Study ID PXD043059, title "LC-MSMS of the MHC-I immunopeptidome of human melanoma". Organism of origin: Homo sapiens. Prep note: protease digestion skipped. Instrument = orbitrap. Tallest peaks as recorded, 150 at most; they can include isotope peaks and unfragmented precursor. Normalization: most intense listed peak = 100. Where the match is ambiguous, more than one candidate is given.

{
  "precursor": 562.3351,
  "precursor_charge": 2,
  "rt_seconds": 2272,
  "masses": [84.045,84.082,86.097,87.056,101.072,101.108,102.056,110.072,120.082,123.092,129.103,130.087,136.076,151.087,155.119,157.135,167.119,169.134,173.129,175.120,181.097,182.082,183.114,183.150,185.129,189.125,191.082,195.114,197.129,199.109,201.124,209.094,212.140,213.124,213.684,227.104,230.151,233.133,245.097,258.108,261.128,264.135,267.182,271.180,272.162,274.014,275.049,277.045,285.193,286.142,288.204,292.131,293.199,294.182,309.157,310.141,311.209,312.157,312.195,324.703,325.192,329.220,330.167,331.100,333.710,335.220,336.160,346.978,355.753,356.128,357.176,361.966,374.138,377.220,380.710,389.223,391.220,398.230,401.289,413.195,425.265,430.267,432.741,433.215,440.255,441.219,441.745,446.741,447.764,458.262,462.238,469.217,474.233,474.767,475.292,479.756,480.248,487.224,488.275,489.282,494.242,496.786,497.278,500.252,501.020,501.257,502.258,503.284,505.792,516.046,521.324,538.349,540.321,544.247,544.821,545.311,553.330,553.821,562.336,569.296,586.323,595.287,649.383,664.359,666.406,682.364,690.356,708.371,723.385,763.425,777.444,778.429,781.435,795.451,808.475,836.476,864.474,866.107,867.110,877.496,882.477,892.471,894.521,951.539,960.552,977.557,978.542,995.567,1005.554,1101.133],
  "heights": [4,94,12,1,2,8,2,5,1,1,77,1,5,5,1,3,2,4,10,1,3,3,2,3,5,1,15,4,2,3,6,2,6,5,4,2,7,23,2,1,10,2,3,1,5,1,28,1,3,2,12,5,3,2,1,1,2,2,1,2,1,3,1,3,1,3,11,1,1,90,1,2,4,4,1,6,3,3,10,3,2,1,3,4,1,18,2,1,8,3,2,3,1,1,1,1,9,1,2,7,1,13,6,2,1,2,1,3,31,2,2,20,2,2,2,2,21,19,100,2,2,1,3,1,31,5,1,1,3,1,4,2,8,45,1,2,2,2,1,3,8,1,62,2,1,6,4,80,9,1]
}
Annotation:
y2 +RL: 288.204
y3 +L: 401.289
y4 +H: 538.349
y5 +Q: 666.406
y5++: 333.710
y6 +E: 795.451
y6++: 398.230
y7 +V: 894.521
y7++: 447.764
y8 +T: 995.567
b2 +KT: 230.151
b3 +V: 329.220
b4 +E: 458.262
b5 +Q: 586.323
b6 +H: 723.385
b8++ +LR: 496.786
y2-NH3: 271.180
y4-NH3: 521.324
y5-NH3: 649.383
y5-NH3++: 325.192
y6-H2O: 777.444
y6-NH3: 778.429
y6-H2O++: 389.223
y7-NH3: 877.496
y8-H2O: 977.557
y8-NH3: 978.542
y8-H2O++: 489.282
b2-H2O: 212.140
b2-NH3: 213.124
b3-H2O: 311.209
b3-NH3: 312.195
b4-H2O: 440.255
b5-NH3: 569.296
b8-NH3++: 488.275
a1: 101.108
a4: 430.267
prec-H2O++: 553.330
prec-NH3++: 553.821
prec++: 562.336
int. TV-CO: 173.129
int. TV-H2O: 183.114
int. TV: 201.124
int. EQ: 258.108
int. TVE-H2O: 312.157
int. TVE: 330.167
int. VEQ: 357.176
int. VEQH: 494.242
imm(E-H2O): 84.045
imm(K-NH3): 84.082
imm(L/I): 86.097
imm(Q): 101.072
imm(E): 102.056
imm(H): 110.072
Proposed peptide: KTVEQHLRL
Reliability: 0.99
Modifications: none
Formula: C49H86N16O14
Precursor mass error: +4.2 ppm
Share of listed intensity explained: 55%
Backbone bonds with an ion: 8 of 8
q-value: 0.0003
Source protein: Zinc finger MYM-type protein 2 (ZMYM2, Q9UBW7)
Protein positions: 1230-1238
Neutral mass: 1122.656 Da